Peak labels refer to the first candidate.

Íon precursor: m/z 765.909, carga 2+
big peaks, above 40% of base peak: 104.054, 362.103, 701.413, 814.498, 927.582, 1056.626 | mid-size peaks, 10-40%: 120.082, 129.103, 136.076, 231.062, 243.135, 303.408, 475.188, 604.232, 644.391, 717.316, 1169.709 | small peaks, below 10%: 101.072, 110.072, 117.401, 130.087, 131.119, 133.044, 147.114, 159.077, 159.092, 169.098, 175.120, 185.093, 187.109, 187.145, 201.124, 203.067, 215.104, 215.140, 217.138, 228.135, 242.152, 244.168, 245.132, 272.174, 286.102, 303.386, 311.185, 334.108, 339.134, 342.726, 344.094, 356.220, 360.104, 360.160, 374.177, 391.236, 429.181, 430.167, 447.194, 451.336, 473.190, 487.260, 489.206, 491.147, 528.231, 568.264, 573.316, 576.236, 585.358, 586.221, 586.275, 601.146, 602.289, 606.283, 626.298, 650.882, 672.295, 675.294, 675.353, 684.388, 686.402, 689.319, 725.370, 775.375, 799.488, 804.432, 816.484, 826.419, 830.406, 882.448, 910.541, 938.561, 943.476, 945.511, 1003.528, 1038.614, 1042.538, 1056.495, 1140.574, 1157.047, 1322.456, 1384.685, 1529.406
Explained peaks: M immonium at 104.054 | F immonium at 120.082 | y1-H2O at 129.103 | y1-NH3 at 130.087 | y1 at 147.114 | a2 at 203.067 | int(IE-CO) at 215.140 | int(MI-CO) at 217.138 | b2 at 231.062 | int(IE) at 243.135 | int(MI) at 245.132 | int(GPR) at 311.185 | a3 at 334.108 | b3-H2O at 344.094 | int(IEL) at 356.220 | int(DMI) at 360.160 | b3 at 362.103 | int(MIE) at 374.177 | y3 at 391.236 | a4 at 447.194 | b4 at 475.188 | int(MIEL) at 487.260 | int(DMIE) at 489.206 | a5 at 576.236 | y10++ at 585.358 | b5-H2O at 586.221 | b5 at 604.232 | y5 at 644.391 | y11++ at 650.882 | y6-NH3 at 684.388 | a6 at 689.319 | y6 at 701.413 | b6 at 717.316 | y7 at 814.498 | b7 at 830.406 | y8 at 927.582 | y9-H2O at 1038.614 | y9 at 1056.626 | b10 at 1140.574 | y10 at 1169.709
Candidate sequences: {"DDMIELLGPRPFK": "99%"}
Mods: none
Elemental formula: C69H111N17O20S
Theoretical neutral mass: 1529.7912 Da
Source protein: AFG3 like matrix AAA peptidase subunit 2, isoform A (Afg3l2, Q8T4G5)
Protein's organism: Drosophila melanogaster
Observed mass: 1529.803 Da
Residues the ladder does not order: P9-R10, P11-F12

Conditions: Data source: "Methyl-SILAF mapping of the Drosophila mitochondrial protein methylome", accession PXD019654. Derived from Drosophila melanogaster. The protease here was trypsin. Spectra were acquired by HCD fragmentation.